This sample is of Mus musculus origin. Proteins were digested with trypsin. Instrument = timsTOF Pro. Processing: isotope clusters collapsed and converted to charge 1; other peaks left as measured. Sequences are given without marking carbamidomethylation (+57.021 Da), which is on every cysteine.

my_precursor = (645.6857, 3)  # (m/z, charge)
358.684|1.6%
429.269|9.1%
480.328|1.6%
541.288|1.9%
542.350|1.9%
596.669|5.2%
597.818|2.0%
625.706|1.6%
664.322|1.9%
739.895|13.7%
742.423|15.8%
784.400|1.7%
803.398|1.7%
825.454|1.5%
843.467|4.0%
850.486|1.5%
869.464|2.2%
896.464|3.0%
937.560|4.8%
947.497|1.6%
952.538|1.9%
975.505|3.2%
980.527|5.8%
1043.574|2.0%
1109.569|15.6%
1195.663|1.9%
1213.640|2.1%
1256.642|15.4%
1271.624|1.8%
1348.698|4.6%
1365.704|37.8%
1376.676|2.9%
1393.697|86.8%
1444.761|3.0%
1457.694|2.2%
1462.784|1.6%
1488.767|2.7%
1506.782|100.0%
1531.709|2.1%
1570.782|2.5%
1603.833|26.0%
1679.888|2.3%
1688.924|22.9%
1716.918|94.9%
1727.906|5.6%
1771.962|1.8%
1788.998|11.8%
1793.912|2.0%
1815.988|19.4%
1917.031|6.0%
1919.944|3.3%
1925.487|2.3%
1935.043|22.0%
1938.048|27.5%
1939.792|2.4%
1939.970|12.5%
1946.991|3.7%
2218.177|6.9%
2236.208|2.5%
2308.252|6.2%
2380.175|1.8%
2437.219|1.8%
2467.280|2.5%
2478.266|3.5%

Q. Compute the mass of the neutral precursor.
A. 1934.035 Da, found by subtracting 1.00728 from the m/z and multiplying the difference by 3.

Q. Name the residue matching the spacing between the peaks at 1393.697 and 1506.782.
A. Spacing 113.085 -> leucine or isoleucine (L/I), residue mass 113.084.

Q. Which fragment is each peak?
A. 429.269 = y4, 542.350 = y5 +I, 480.328 = b4, 742.423 = b6 +FD, 843.467 = b7 +T, 980.527 = b8 +H, 1109.569 = b9 +E, 1256.642 = b10 +F, 1393.697 = b11 +H, 1506.782 = b12 +I, 1603.833 = b13 +P, 1716.918 = b14 +L, 1815.988 = b15 +V, 825.454 = b7-H2O, 1376.676 = b11-NH3, 1488.767 = b12-H2O, 952.538 = a8, 1365.704 = a11, 1688.924 = a14, 1935.043 = precursor

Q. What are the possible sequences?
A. RPLIFDTHEFHIPLVT (confident)